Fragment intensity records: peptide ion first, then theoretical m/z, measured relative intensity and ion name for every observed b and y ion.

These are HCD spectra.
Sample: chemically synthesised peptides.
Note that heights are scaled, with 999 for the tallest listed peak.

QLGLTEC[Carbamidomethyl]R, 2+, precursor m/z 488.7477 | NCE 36
175.119	153	y1
242.150	47	b2
283.124	15	y4(2+)
299.171	27	b3
335.150	421	y2
464.192	197	y3
565.240	704	y4
678.324	107	y5
735.345	999	y6
848.429	104	y7

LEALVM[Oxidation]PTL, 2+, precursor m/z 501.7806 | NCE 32
132.102	345	y1
233.150	372	y2
243.134	144	b2
760.427	999	y7
770.412	335	b7
871.459	129	b8
889.470	138	y8

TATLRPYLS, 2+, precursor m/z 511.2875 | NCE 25
106.050	176	y1
173.092	496	b2
219.134	108	y2
272.166	3	b5(2+)
274.140	87	b3
320.692	13	b6(2+)
382.197	7	y3
387.224	7	b4
402.224	88	b7(2+)
425.245	49	y7(2+)
458.766	307	b8(2+)
460.764	10	y8(2+)
479.250	141	y4
543.325	209	b5
635.351	154	y5
640.378	3	b6
748.435	222	y6
803.441	381	b7
849.483	999	y7
916.525	208	b8
920.520	72	y8

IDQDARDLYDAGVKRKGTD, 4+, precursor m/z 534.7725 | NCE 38
134.045	45	y1
229.118	129	b2
235.092	34	y2
350.175	9	b6(2+)
352.706	97	y6(2+)
357.177	10	b3
402.240	88	y7(2+)
407.688	17	b7(2+)
420.209	77	y4
430.751	243	y8(2+)
466.270	999	y9(2+)
472.204	9	b4
523.783	104	y10(2+)
555.629	224	y15(3+)
576.310	135	y5
593.971	42	y16(3+)
605.315	56	y11(2+)
615.659	11	b16(3+)
636.657	240	y17(3+)
661.857	30	y12(2+)
675.000	427	y18(3+)
699.342	28	b6
704.405	254	y6
719.370	25	y13(2+)
803.473	55	y7
814.369	125	b7
832.939	43	y15(2+)
860.495	207	y8
890.453	53	y16(2+)
931.532	115	y9
1046.559	89	y10
1209.622	16	y11